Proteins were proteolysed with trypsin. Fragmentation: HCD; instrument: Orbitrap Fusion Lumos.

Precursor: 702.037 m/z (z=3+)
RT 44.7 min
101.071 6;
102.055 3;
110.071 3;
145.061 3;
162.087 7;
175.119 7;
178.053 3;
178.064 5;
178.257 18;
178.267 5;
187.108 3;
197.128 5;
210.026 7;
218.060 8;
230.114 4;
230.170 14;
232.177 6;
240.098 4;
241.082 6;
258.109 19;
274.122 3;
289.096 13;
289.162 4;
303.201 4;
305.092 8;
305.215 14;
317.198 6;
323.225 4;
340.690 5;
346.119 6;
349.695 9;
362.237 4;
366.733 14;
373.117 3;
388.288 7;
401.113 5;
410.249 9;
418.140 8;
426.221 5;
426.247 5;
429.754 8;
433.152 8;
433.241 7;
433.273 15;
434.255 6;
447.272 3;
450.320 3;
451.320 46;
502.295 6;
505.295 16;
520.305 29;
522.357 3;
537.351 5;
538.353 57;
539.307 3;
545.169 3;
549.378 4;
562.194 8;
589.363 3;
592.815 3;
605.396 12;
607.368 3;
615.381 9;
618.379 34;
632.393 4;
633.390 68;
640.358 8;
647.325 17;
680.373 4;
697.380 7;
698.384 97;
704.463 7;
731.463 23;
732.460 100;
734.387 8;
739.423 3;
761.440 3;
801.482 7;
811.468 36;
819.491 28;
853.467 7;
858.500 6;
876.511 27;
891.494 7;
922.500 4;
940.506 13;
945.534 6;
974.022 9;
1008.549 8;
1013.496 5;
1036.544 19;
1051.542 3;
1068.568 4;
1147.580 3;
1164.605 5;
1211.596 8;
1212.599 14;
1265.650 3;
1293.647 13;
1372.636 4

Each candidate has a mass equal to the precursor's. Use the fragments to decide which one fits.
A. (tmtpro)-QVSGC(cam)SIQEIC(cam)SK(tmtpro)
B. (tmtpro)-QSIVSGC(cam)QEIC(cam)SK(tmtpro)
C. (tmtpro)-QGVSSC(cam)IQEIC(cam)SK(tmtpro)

The answer is B. Matched b and y fragment ions: 11 for A, 16 for B and 12 for C.

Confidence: 99%
Peak annotations:
732.460,b4
698.384,y3
633.390,b3
538.353,y2
451.320,y1
811.468,y4
520.305,b2
819.491,b5
876.511,b6
1036.544,b7
258.109,internal-QE
433.273,b1
305.215,cleaved tag
289.096,internal-C(cam)Q
1293.647,b9
940.506,y5
605.396,a3
615.381,b3-H2O
349.695,y3²⁺
305.092,internal-SGC(cam)
418.140,internal-C(cam)QE
1008.549,a7
218.060,internal-GC(cam)
433.152,internal-SGC(cam)Q
704.463,a4
801.482,b5-H2O
858.500,b6-H2O
502.295,b2-H2O
346.119,internal-GC(cam)Q
101.071,imm(Q)
1164.605,b8
340.690,y3-H2O²⁺
230.114,internal-QE-CO
922.500,y5-H2O
1068.568,y6
240.098,internal-QE-H2O
680.373,y3-H2O
145.061,internal-SG
1265.650,a9
187.108,internal-VS
274.122,internal-IC(cam)
1051.542,y6-NH3
102.055,imm(E)
1147.580,b8-NH3